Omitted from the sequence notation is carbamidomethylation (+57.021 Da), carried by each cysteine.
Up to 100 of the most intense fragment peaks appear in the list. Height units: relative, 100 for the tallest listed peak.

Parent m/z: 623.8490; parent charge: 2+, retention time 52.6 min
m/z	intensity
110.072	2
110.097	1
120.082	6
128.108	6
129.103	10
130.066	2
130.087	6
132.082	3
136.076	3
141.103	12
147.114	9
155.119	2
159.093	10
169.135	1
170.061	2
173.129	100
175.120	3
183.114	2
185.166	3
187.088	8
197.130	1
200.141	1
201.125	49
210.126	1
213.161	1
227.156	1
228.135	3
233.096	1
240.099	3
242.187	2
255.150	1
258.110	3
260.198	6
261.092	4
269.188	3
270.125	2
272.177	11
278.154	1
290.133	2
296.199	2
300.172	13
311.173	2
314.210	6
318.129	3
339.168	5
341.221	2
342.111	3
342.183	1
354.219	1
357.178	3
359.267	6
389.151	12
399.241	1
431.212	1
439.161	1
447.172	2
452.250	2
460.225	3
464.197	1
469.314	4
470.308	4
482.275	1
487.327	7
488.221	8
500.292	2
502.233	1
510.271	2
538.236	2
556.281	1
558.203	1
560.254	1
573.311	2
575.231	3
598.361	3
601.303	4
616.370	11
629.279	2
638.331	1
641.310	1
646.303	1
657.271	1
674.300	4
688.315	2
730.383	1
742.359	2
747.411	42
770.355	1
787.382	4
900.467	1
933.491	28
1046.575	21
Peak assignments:
147.114,y1 +K
260.198,y2 +L
359.267,y3 +V
487.327,y4 +Q
616.370,y5 +E
747.411,y6 +M
933.491,y7 +W
1046.575,y8 +L
201.125,b2 +TV
314.210,b3 +L
500.292,b4 +W
129.103,y1-H2O
130.087,y1-NH3
242.187,y2-H2O
469.314,y4-H2O
598.361,y5-H2O
300.172,y5-NH3++
730.383,y6-NH3
183.114,b2-H2O
296.199,b3-H2O
482.275,b4-H2O
742.359,b6-H2O
173.129,a2
185.166,internal VL-CO
200.141,internal QV-CO
213.161,internal VL
228.135,internal QV
233.096,internal ME-CO
240.099,internal EQ-H2O
258.110,internal EQ
261.092,internal ME
290.133,internal WM-CO
318.129,internal WM
339.168,internal EQV-H2O
341.221,internal QVL
357.178,internal EQV
389.151,internal MEQ
399.241,internal VLW
431.212,internal LWM
447.172,internal WME
488.221,internal MEQV
560.254,internal LWME
575.231,internal WMEQ
159.093,imm(W)
Top hit: TVLWMEQVLK
Match probability: 99%
Also possible: none
Chemical formula: C58H95N13O15S | Monoisotopic mass: 1245.6791 Da | Precursor mass error: +3.5 ppm | Protein match: Prolyl 4-hydroxylase subunit alpha-2 (P4HA2, O15460) | Species: Homo sapiens | Observed mass: 1245.683 Da | Order not fixed by the main ion series: T1-V2

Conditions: Taxon: Homo sapiens. Peptides were fragmented with HCD.